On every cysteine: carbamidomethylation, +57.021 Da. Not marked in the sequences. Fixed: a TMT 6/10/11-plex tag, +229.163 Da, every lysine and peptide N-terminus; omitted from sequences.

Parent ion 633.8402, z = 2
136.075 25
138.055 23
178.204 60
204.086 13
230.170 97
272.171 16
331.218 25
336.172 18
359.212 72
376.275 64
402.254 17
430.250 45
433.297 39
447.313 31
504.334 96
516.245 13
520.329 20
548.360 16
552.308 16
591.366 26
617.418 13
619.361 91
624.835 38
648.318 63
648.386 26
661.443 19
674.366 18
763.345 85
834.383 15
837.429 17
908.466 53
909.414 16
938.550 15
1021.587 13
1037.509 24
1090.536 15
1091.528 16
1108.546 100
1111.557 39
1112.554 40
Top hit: EAW[+31.9898]DAGK, probable
Modifications: dioxidation on W3
Intensity explained: 56%
Cleavages seen: 6 of 6
From protein: Acetyl-CoA acetyltransferase, mitochondrial (Acat1, Q8QZT1)
Protein positions: 221-227
Taxon: Mus musculus
Order taken from the database: none
Fragment ions: 230.170 intact tag, 331.218 a1, 359.212 b1, 376.275 y1, 402.254 a2, 430.250 b2, 433.297 y2, 504.334 y3, 619.361 y4, 624.835 precursor-H2O++, 648.318 b3, 763.345 b4, 834.383 b5, 837.429 y5, 908.466 y6

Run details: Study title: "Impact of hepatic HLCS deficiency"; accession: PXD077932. The sample was sourced from Mus musculus. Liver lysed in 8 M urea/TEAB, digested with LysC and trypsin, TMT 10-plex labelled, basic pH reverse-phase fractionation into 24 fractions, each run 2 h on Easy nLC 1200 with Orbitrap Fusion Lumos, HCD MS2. Sample conditions: run type: fraction series; material: liver; genotype: Hlcs floxed; time: 24 h fasted; tmt mix: eGFP-injected control and iCre-injected Hlcs liver knockout; fraction: 20. Protein cleavage by trypsin. MS instrument: Orbitrap Fusion Lumos | fragmentation: HCD.